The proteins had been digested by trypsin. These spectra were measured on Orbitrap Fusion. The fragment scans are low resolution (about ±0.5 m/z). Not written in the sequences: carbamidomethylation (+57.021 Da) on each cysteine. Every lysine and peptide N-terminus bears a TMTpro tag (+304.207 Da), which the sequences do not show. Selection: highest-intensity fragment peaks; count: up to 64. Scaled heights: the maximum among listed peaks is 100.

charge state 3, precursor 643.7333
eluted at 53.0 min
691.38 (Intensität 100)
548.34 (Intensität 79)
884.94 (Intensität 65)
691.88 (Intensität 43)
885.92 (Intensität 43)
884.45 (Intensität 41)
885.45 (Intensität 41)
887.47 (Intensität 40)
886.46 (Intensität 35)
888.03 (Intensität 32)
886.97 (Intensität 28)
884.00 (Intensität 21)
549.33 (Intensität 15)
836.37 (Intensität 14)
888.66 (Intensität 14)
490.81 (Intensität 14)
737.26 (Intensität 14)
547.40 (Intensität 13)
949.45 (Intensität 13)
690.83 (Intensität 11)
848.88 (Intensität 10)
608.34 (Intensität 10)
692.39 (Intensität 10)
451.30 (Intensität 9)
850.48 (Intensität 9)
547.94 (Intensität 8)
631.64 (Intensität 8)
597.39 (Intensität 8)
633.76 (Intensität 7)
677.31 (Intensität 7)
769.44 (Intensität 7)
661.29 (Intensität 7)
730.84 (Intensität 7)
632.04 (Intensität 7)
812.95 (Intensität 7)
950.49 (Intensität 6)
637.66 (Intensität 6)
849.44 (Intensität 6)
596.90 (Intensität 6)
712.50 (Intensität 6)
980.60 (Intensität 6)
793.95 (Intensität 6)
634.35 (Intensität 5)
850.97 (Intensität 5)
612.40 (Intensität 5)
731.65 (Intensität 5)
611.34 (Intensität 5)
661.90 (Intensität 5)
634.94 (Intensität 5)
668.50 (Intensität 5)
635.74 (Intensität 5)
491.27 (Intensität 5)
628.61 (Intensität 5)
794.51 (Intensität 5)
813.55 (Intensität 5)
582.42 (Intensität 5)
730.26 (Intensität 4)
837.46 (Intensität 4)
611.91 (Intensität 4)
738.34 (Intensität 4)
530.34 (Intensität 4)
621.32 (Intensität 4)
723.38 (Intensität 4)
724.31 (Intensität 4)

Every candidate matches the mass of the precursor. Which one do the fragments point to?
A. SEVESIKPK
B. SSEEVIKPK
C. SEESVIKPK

Answer: B (SSEEVIKPK). Series b and y, matched ions: 9 for A, 13 for B and 11 for C.

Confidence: 99%
Assignments: 451.30 [y1] | 490.81 [y3²⁺] | 530.34 [y2-H2O] | 547.40 [y4²⁺] | 548.34 [y2] | 549.33 [y2 isotope] | 597.39 [y5²⁺] | 608.34 [b3] | 691.38 [b7²⁺] | 737.26 [b4] | 738.34 [b4 isotope] | 769.44 [y8²⁺] | 836.37 [b5] | 837.46 [b5 isotope] | 949.45 [b6] | 950.49 [b6 isotope] | 980.60 [y3]